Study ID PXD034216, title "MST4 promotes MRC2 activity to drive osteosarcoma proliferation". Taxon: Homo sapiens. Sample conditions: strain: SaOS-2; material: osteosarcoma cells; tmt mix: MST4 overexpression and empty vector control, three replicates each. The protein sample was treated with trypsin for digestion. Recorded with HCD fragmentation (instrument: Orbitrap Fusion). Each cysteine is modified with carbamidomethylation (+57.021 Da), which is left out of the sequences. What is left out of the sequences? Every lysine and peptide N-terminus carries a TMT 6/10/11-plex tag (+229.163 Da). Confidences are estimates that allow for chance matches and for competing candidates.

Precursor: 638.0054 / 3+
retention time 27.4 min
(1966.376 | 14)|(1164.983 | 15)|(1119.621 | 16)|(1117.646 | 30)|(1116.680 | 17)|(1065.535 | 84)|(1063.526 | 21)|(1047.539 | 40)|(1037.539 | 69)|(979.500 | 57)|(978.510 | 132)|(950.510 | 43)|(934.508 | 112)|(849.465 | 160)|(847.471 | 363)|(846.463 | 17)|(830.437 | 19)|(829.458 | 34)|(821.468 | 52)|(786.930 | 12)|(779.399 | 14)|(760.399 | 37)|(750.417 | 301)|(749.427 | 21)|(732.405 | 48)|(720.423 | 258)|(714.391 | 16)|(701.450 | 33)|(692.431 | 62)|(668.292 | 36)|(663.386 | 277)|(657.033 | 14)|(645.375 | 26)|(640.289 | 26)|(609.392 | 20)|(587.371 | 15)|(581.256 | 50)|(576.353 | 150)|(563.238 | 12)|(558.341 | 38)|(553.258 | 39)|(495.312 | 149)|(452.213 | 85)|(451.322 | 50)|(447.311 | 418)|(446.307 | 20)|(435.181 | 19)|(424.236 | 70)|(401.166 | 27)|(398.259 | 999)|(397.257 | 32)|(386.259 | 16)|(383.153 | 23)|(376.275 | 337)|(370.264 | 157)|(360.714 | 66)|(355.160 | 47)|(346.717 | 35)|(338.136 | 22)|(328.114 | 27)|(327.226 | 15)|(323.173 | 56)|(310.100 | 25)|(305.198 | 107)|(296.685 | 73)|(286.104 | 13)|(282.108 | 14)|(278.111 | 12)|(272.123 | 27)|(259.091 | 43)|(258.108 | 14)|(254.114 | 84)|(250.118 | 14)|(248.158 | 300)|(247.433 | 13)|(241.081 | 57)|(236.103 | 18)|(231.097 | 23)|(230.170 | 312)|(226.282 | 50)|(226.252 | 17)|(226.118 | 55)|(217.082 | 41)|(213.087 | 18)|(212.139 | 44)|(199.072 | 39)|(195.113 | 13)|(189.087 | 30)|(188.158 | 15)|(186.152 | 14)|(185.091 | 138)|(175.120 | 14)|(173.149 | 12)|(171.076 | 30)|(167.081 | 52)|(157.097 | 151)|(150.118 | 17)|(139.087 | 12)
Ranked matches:
* PAPPQEESPSSEAK	0.99
Molecular formula: C77[13C]8H136N18[15N]2O29; Explained intensity: 77%; Bonds covered: 12 of 13; Protein: MAP7 domain-containing protein 1 (MAP7D1, Q3KQU3); Location: 79-92
Labelled peaks: 157.097 is int. SP-CO, 167.081 is int. SP-H2O, 185.091 is int. SP, 189.087 is int. ES-CO, 195.113 is int. PP, 199.072 is int. ES-H2O, 217.082 is int. ES, 226.118 is int. PQ, 230.170 is whole tag, 231.097 is int. EE-CO, 241.081 is int. EE-H2O, 254.114 is int. SPS-H2O, 258.108 is int. QE, 259.091 is int. EE, 272.123 is int. SPS, 323.173 is int. PPQ, 327.226 is b1, 355.160 is int. PQE, 370.264 is a2, 376.275 is y1, 398.259 is b2, 401.166 is int. ESPS, 424.236 is y6^2, 447.311 is y2, 452.213 is int. PPQE, 495.312 is b3, 558.341 is y3-H2O, 576.353 is y3, 581.256 is int. PPQEE, 645.375 is y4-H2O, 663.386 is y4, 692.431 is a5, 720.423 is b5, 732.405 is y5-H2O, 750.417 is y5, 821.468 is a6, 829.458 is y6-H2O, 830.437 is y6-NH3, 847.471 is y6, 849.465 is b6, 934.508 is y7, 950.510 is a7, 978.510 is b7, 1037.539 is a8, 1065.535 is b8